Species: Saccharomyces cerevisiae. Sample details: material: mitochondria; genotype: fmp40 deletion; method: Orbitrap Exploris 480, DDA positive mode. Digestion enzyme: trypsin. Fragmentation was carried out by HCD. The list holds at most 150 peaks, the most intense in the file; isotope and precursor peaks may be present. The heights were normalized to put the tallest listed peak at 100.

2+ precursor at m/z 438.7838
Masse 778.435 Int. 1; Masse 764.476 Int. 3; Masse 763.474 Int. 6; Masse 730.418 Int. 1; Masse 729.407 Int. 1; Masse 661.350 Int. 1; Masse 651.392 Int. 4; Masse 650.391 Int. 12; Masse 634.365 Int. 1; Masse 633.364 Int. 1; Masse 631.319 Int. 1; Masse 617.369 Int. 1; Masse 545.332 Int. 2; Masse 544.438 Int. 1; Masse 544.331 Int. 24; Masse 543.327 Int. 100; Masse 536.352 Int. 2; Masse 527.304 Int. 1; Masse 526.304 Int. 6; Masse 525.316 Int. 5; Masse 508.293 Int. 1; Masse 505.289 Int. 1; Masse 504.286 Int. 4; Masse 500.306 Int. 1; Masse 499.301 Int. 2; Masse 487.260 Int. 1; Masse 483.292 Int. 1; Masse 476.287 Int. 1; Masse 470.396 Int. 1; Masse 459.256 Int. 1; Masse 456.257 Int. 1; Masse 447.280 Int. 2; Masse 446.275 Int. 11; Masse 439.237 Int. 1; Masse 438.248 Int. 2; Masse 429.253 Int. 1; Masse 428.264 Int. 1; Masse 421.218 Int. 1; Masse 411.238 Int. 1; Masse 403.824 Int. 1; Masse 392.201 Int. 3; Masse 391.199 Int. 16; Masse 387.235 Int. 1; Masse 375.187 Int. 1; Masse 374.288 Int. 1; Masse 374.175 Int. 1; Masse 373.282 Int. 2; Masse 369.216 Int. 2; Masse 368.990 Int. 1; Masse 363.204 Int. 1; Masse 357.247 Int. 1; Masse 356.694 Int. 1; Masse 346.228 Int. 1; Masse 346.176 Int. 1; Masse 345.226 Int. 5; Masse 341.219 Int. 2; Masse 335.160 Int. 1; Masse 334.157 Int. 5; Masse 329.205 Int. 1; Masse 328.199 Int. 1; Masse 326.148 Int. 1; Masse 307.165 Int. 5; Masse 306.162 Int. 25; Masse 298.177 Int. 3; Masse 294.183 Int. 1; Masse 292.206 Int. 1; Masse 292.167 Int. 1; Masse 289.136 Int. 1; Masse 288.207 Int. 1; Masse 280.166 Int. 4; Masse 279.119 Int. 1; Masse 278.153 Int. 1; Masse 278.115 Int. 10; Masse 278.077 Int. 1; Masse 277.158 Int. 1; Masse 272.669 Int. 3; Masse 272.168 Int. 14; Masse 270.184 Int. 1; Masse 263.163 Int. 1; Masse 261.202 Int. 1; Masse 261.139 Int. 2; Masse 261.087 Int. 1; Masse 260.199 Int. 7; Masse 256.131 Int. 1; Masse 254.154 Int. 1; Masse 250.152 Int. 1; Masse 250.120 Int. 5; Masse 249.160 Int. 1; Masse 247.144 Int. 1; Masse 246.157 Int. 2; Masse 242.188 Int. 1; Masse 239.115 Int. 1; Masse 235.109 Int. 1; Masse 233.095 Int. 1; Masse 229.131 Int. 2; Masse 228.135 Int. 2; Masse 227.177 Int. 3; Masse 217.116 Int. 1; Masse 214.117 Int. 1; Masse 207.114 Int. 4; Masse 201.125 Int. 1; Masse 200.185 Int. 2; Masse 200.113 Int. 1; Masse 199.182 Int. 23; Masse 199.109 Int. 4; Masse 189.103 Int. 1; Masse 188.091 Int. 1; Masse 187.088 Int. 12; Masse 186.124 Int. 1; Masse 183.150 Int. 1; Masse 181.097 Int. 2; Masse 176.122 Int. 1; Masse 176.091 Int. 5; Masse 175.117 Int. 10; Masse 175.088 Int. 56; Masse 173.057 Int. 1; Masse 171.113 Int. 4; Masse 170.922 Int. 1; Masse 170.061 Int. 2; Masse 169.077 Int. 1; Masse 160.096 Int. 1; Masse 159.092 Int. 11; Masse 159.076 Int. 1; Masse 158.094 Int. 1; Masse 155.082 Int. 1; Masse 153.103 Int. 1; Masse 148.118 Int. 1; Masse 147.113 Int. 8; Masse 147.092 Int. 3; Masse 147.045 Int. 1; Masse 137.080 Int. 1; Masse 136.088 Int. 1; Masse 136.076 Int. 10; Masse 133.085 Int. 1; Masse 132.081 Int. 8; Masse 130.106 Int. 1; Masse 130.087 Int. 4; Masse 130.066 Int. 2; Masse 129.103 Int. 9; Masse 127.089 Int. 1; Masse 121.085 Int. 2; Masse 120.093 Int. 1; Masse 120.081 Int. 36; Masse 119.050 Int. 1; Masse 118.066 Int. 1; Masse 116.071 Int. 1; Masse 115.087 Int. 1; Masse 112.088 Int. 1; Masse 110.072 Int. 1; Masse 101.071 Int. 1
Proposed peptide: LINYIIK [0.99]
PTMs: none | Chemical formula: C43H73N9O10 | Calculated monoisotopic mass: 875.5480 Da | Precursor mass error: +5.7 ppm | Share of listed intensity explained: 19% | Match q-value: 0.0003 | Protein match: Translation initiation factor IF-2, mitochondrial (IFM1, P25038) | Protein positions: 470-476 | Neutral mass: 875.553 Da | Residues the ladder does not order: none
Fragment assignments:
| m/z | ion |
|---|---|
| 147.113 | y1 |
| 260.199 | y2 |
| 373.282 | y3 |
| 536.352 | y4 |
| 650.391 | y5 |
| 763.474 | y6 |
| 227.177 | b2 |
| 341.219 | b3 |
| 504.286 | b4 |
| 617.369 | b5 |
| 129.103 | y1-H2O |
| 130.087 | y1-NH3 |
| 242.188 | y2-H2O |
| 633.364 | y5-NH3 |
| 487.260 | b4-NH3 |
| 199.182 | a2 |
| 476.287 | a4 |
| 136.076 | imm Y |
| 130.106 | y1-H2O iso1 |
| 137.080 | imm Y iso1 |
| 148.118 | y1 iso1 |
| 200.185 | a2 iso1 |
| 261.202 | y2 iso1 |
| 374.288 | y3 iso1 |
| 505.289 | b4 iso1 |
| 634.365 | y5-NH3 iso1 |
| 651.392 | y5 iso1 |
| 764.476 | y6 iso1 |
Probable second peptide in the scan: FWPTVAR/2 at m/z 438.74, with y2 246.157, b2 334.157, y3 345.226, y4 446.275, y5 543.327, y6 729.407